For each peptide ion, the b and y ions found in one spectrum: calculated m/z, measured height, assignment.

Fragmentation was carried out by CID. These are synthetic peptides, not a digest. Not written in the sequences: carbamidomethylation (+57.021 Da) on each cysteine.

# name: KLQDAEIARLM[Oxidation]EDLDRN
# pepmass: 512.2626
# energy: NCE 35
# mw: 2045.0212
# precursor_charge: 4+
# m/z  norm. int.  Annotation
145.085  1  y_2(2+)
242.186  37  b_2
243.140  65  b_4(2+)
259.140  49  y_4(2+)
278.658  38  b_5(2+)
289.162  60  y_2
342.529  36  b_9(3+)
343.179  146  b_6(2+)
370.245  72  b_3
380.224  30  b_10(3+)
381.175  49  y_6(2+)
393.193  39  y_9(3+)
399.721  213  b_7(2+)
404.189  299  y_3
429.236  175  b_11(3+)
435.240  125  b_8(2+)
454.566  522  y_11(3+)
454.693  522  y_7(2+)
472.250  57  b_12(3+)
497.580  111  y_12(3+)
513.291  1  b_9(2+)
517.273  93  y_4
521.259  25  y_13(3+)
548.287  82  b_14(3+)
556.309  178  b_5
559.602  32  y_14(3+)
589.285  161  y_9(2+)
602.288  50  y_15(3+)
624.804  999  y_10(2+)
632.300  94  y_5
638.663  79  b_16(3+)
639.983  182  y_16(3+)
643.350  151  b_11(2+)
681.346  457  y_11(2+)
685.352  492  b_6
745.867  130  y_12(2+)
761.342  46  y_6
765.385  458  b_13(2+)
781.386  64  y_13(2+)
798.436  41  b_7
869.473  15  b_8
879.441  7  b_15(2+)
902.928  4  y_15(2+)
908.378  10  y_7
957.491  3  b_16(2+)
959.470  3  y_16(2+)
1021.462  5  y_8

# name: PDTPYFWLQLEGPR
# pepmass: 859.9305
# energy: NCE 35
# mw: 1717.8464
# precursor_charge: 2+
# m/z  norm. int.  Annotation
272.172  33  y_2
314.135  160  b_3
329.193  364  y_3
411.187  5  b_4
458.236  199  y_4
499.775  1  y_8(2+)
571.320  402  y_5
573.309  19  y_9(2+)
574.251  134  b_5
654.840  7  y_10(2+)
699.378  557  y_6
703.367  710  y_11(2+)
721.319  260  b_6
753.891  655  y_12(2+)
811.404  14  y_13(2+)
812.462  723  y_7
907.398  229  b_7
998.542  999  y_8
1020.483  210  b_8
1145.610  626  y_9
1148.541  175  b_9
1261.625  160  b_10
1308.674  116  y_10
1390.668  331  b_11
1405.726  919  y_11
1447.689  62  b_12
1506.774  91  y_12
1544.742  8  b_13
1621.801  10  y_13

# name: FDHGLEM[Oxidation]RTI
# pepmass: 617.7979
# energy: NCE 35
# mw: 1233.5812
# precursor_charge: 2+
# m/z  norm. int.  Annotation
233.150  4  y_2
263.103  8  b_2
333.168  1  y_5(2+)
389.251  32  y_3
400.162  115  b_3
418.221  2  y_7(2+)
423.676  3  b_7(2+)
457.183  48  b_4
486.750  999  y_8(2+)
501.727  56  b_8(2+)
536.286  138  y_4
544.264  98  y_9(2+)
552.251  191  b_9(2+)
570.267  103  b_5
665.329  130  y_5
699.310  95  b_6
778.413  79  y_6
835.434  349  y_7
846.345  17  b_7
972.493  22  y_8
1002.446  4  b_8
1087.520  2  y_9
1103.494  1  b_9

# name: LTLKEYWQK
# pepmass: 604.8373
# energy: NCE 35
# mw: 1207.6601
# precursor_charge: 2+
# m/z  norm. int.  Annotation
215.139  91  b_2
275.171  55  y_2
293.184  13  b_5(2+)
328.223  9  b_3
377.182  17  y_5(2+)
441.229  196  y_6(2+)
456.318  94  b_4
461.251  240  y_3
467.755  69  b_7(2+)
497.771  811  y_7(2+)
531.785  80  b_8(2+)
548.295  491  y_8(2+)
585.361  325  b_5
624.314  496  y_4
748.424  188  b_6
753.357  999  y_5
881.452  663  y_6
934.503  309  b_7
994.536  538  y_7
1062.562  512  b_8
1095.583  33  y_8